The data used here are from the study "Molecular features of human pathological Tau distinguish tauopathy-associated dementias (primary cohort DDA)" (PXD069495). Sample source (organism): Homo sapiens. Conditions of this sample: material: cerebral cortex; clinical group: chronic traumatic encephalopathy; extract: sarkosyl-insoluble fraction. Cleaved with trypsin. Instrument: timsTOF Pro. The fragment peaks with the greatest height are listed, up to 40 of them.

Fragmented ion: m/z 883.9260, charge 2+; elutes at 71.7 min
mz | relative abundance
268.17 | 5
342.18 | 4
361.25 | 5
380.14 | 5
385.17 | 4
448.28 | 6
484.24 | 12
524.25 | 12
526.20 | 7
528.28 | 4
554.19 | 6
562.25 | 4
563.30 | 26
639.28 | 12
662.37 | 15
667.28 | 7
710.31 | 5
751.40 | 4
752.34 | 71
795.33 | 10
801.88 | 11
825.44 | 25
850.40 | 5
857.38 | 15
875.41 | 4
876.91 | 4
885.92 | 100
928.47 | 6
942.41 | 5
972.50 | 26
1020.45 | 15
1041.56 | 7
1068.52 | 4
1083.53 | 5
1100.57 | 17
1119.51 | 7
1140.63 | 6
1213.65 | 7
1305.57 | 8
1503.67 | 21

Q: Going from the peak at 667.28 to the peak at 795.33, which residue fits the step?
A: The distance between the peaks is 128.05, which fits the residue mass of glutamine (Q), 128.06.

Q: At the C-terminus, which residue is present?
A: Lysine, i.e. K.

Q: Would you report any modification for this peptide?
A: Yes. To be listed: propionamide on C4 and deamidation on N10.

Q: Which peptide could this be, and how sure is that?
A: YTDC(+71.04)LQFYVN(+0.98)STLK, very high, 99%

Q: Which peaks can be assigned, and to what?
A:
* 361.25 = y3
* 380.14 = b3
* 448.28 = y4
* 526.20 = a4
* 554.19 = b4
* 563.30 = y5
* 639.28 = a5
* 662.37 = y6
* 667.28 = b5
* 795.33 = b6
* 825.44 = y7
* 875.41 = precursor-NH3++
* 942.41 = b7
* 972.50 = y8
* 1083.53 = y9-NH3
* 1100.57 = y9
* 1213.65 = y10